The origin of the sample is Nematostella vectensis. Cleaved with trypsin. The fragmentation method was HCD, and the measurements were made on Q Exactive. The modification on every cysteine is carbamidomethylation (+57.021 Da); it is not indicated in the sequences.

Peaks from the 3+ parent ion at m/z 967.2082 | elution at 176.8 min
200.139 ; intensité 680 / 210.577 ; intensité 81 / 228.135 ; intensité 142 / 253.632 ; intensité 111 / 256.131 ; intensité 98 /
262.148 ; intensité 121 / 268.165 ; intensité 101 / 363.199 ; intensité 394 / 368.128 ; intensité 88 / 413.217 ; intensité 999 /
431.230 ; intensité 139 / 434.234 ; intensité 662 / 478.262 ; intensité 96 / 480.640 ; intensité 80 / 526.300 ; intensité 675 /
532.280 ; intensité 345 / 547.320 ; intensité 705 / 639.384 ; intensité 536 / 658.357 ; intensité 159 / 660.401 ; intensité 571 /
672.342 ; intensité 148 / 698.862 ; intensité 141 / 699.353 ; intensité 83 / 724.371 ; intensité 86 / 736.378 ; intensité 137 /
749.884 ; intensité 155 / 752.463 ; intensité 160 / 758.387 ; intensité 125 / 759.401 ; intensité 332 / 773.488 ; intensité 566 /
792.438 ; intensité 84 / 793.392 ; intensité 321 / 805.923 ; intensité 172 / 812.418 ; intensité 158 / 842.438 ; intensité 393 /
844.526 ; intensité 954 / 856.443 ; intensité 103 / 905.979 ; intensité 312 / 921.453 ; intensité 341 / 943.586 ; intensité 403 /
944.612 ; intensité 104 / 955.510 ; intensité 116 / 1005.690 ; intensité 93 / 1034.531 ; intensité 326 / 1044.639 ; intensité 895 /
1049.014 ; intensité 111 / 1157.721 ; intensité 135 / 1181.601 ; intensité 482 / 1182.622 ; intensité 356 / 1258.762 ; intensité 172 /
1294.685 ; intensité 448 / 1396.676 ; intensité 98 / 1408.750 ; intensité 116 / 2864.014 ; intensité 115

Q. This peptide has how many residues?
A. A total of 28 residues.

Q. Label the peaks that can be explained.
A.
262.148: y(2)+ +SR
363.199: y(3)+ +T
434.234: y(4)+ +A
547.320: y(5)+ +L
660.401: y(6)+ +L
773.488: y(7)+ +L
844.526: y(8)+ +A
943.586: y(9)+ +V
1044.639: y(10)+ +T
1157.721: y(11)+ +L
1258.762: y(12)+ +T
228.135: b(2)+ +NI
658.357: b(6)+
759.401: b(7)+ +T
856.443: b(8)+ +P
478.262: b(5)-NH3+
200.139: a(2)+
268.165: int PLG
431.230: int PLGY

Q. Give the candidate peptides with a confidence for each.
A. NIPLGYTPNVLTDATATLTVALLLATSR (99%)